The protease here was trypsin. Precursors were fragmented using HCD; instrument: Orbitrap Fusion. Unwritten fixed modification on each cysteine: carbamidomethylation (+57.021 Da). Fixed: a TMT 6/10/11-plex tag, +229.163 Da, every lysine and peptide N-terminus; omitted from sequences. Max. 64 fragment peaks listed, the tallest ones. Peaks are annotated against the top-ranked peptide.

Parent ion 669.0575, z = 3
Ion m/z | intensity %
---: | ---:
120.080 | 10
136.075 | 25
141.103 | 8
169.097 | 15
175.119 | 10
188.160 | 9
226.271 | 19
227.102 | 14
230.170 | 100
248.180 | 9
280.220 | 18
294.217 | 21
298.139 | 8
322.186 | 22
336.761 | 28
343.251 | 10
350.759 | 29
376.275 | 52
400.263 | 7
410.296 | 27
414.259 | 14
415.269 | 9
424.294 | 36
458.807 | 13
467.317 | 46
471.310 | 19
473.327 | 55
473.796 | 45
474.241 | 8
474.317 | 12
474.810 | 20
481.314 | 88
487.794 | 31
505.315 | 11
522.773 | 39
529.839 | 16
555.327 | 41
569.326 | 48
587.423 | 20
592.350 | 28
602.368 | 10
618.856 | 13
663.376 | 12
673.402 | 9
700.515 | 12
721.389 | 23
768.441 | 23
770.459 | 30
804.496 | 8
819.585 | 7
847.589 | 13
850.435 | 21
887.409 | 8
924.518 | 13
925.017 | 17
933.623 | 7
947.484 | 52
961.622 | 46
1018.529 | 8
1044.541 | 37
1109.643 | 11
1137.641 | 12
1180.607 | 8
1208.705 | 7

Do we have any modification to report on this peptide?
None.

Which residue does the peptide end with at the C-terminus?
Lysine, symbol K.

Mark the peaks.
120.080 imm F, 227.102 PE internal, 230.170 tag ion, 294.217 b1++, 350.759 b2++, 376.275 y1+, 424.294 b3++, 474.241 y6++, 481.314 b4++, 505.315 y2+, 522.773 y7++, 529.839 b5++, 587.423 b1+, 592.350 y3+, 663.376 parent-NH3+++, 700.515 b2+, 721.389 y4+, 819.585 a3+, 847.589 b3+, 850.435 y5+, 933.623 a4+, 947.484 y6+, 961.622 b4+, 1044.541 y7+

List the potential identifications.
KLFNPPEESEK, 99%

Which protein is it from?
COX assembly mitochondrial protein 2 homolog (CMC2, Q9NRP2), residues 69 to 79.

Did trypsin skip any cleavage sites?
Total missed: 1 (after K1).

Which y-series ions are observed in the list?
y1, y2, y3, y4, y5, y6 and y7.

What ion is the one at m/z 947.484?
The identity of the m/z 947.484 peak is y6+: the last 6 residues (PEESEK), charge 1+.